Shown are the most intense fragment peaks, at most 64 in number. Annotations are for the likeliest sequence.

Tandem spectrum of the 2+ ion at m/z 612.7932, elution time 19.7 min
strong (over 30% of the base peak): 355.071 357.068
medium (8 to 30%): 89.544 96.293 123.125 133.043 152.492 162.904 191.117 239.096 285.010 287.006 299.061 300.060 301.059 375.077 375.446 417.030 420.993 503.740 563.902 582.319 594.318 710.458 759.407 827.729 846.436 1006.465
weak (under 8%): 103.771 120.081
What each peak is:
ion	m/z
imm(F)	120.081
imm(C(cam))	133.043
a2	191.117
y9²⁺	503.740
y7	759.407
y8	846.436
y9	1006.465
Likeliest peptide: AFC[+57.0215]SGGDQKVR
Conf.: fairly high, 90%
Calculated mass: 1223.5717 Da; Mass error: +0.1 ppm; Matched intensity: 20%; Cleavages seen: 3 of 10; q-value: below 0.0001; Species: Bacillus atrophaeus; Observed mass: 1223.572 Da; Stretches of unproven order: A1-F2, G5-R11

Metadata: Species sampled: Bacillus atrophaeus ATCC 9372. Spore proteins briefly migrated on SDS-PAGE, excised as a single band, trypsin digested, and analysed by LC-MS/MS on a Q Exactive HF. Sample details: strain: ATCC 9372; material: spores; extract: SDS-PAGE single band, trypsin digest. Protease for the digest: trypsin. The spectra were recorded on Q Exactive HF.